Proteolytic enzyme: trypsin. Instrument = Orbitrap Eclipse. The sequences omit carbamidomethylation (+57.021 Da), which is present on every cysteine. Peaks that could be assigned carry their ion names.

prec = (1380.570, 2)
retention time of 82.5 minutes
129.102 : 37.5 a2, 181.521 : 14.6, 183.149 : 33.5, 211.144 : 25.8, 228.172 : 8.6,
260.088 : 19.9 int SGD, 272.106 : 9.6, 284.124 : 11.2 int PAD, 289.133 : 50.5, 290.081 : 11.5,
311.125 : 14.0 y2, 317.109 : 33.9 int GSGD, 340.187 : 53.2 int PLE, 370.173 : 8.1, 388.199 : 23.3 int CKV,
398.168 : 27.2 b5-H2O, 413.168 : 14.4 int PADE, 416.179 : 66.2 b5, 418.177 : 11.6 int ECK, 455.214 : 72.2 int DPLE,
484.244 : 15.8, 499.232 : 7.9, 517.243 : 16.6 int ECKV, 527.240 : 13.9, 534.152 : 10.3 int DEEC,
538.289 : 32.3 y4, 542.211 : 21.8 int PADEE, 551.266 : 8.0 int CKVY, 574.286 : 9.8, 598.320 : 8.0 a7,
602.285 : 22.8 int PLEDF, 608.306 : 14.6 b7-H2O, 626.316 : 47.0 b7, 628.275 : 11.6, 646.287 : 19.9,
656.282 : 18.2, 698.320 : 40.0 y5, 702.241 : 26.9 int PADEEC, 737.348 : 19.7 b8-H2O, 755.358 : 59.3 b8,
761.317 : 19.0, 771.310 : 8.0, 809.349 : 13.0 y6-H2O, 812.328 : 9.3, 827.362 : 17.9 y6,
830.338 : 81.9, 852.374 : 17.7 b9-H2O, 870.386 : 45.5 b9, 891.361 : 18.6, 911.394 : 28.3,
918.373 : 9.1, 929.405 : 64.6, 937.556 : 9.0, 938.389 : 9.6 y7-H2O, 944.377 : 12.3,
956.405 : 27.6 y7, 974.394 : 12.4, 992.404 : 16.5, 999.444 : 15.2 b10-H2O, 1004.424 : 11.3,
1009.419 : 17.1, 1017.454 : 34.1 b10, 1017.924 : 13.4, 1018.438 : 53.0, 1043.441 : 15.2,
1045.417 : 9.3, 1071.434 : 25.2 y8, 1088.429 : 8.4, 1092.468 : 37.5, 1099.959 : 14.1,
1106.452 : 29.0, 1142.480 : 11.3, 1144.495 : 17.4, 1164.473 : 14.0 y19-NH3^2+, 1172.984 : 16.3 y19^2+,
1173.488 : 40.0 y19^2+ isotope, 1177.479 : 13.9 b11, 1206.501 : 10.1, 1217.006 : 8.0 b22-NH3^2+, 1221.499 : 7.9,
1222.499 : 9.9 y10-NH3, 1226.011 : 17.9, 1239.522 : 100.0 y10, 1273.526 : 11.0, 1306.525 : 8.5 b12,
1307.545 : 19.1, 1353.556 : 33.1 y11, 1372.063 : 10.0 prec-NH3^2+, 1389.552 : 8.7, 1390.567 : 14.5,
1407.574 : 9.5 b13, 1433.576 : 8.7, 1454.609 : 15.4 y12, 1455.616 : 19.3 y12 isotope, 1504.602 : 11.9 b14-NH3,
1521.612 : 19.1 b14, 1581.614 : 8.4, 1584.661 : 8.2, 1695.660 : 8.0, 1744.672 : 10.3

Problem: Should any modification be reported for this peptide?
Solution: No modification to report.

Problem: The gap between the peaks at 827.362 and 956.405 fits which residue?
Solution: The gap is 129.043, which matches glutamate (E), residue mass 129.043.

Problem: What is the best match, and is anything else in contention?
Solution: VGSGDPLEDFCETNPADEECKVYE
Posterior probability: 98%

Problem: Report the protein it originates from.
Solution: Glyceraldehyde-3-phosphate dehydrogenase B, chloroplastic (GAPB, P12859, Pisum sativum), residues 428 to 451; it is shared, with other genes numbering 1.